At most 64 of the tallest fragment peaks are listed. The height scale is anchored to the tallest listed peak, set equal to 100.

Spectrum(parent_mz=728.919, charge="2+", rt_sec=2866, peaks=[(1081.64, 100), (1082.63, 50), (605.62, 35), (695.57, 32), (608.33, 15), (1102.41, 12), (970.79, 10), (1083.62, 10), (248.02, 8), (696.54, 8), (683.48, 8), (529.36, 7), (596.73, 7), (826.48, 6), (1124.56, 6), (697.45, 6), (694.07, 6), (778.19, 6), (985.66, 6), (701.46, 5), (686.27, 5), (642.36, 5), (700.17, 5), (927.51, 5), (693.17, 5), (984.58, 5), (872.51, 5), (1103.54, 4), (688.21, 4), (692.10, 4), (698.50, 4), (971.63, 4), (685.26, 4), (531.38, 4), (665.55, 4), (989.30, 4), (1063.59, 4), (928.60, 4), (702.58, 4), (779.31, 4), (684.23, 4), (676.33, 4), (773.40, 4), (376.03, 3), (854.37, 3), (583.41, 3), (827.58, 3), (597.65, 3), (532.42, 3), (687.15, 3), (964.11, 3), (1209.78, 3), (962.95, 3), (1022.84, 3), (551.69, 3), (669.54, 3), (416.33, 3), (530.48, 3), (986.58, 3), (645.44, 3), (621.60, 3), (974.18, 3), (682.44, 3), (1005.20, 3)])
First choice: SC[+57.0215]KPGTIAIILAGR - 0.99
Modified residues: carbamidomethylation on C2
Formula: C63H113N19O18S
Matched intensity: 48%
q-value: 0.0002
Labelled peaks: 248.02: b2, 376.03: b3, 416.33: y4, 529.36: y5, 530.48: y5 13C, 605.62: y12++, 642.36: y6, 826.48: y8, 827.58: y8 13C, 927.51: y9, 984.58: y10, 1063.59: y11-H2O, 1081.64: y11, 1082.63: y11 13C, 1209.78: y12

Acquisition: Organism(s): Trypanosoma cruzi Dm28c. The digesting enzyme was trypsin. Recorded on LTQ Orbitrap XL ETD. Fragment masses are of low resolution, good to about 0.5 m/z.